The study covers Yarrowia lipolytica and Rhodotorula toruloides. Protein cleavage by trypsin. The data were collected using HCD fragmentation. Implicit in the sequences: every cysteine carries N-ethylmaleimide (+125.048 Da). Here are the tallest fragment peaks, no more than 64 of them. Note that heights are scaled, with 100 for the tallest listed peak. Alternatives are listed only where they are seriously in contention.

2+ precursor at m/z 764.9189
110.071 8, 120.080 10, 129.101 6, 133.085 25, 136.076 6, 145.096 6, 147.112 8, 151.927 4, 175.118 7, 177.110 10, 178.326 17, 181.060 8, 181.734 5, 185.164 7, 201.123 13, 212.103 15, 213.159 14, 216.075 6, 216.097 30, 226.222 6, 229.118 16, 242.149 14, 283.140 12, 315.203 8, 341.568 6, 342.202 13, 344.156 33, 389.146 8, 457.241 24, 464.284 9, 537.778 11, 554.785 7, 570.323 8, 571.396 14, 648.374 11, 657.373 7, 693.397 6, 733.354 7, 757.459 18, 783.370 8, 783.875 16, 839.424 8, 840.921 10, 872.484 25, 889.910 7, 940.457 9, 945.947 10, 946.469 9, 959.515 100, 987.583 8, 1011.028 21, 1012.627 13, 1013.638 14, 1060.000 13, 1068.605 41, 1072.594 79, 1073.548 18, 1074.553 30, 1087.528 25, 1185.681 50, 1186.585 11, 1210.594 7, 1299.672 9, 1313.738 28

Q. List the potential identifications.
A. SQQLLSDADLGLIR
ID confidence: 0.99

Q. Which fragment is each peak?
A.
y1+	175.118
y5+	571.396
y7+	757.459
y8+	872.484
y9+	959.515
y10+	1072.594
y11+	1185.681
y12+	1313.738
y12++	657.373
b2+	216.097
b3+	344.156
b4+	457.241
b5+	570.323
y12-H2O++	648.374
int(LS)	201.123
int(DL)	229.118
int(QL)	242.149

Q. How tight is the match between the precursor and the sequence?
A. The error is -1.6 ppm relative to the theoretical m/z of 764.9201.

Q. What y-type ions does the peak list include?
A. y1, y5, y7, y8, y9, y10, y11 and y12.

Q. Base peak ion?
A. m/z 959.515, ion y9+, the last 9 residues (SDADLGLIR), charge 1+.